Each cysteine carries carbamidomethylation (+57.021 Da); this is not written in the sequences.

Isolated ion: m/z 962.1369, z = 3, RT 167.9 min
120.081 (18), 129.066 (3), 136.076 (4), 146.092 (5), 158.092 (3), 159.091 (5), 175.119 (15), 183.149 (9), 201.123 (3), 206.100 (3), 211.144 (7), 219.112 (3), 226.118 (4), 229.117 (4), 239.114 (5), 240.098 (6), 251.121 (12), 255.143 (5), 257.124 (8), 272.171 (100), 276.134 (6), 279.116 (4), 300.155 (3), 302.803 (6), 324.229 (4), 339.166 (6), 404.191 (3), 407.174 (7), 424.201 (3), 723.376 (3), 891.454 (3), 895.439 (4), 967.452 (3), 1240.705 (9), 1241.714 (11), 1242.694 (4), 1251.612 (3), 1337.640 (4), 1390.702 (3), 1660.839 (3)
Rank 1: MFQQVEAFAGDPILSLMDVYNKDPR (confidence 90%)
Monoisotopic mass: 2883.3935 Da | Error: -1.6 ppm | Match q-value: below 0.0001 | Organism: Proteus mirabilis | Order not shown by the fragments: M1-F2, Q4-L14, S15-D23
Peaks accounted for: 175.119: y_1; 272.171: y_2; 1337.640: y_11; 279.116: b_2; 407.174: b_3; 158.092: y_1-NH3; 255.143: y_2-NH3; 251.121: a_2; 129.066: int AG; 183.149: int PI-CO; 201.123: int LS; 211.144: int PI; 219.112: int AF; 229.117: int VE; 257.124: int QQ; 276.134: int FQ; 300.155: int VEA; 324.229: int PIL; 404.191: int FQQ; 120.081: imm F; 136.076: imm Y

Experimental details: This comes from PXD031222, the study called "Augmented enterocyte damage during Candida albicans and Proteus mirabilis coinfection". The study covers Candida albicans and Proteus mirabilis HI4320. Conditions of this sample: strain: HI4320; medium: KBM cell culture medium; treatment: none (unconditioned medium); time: 5 h. The protein sample was treated with trypsin for digestion. Run on Q Exactive HF.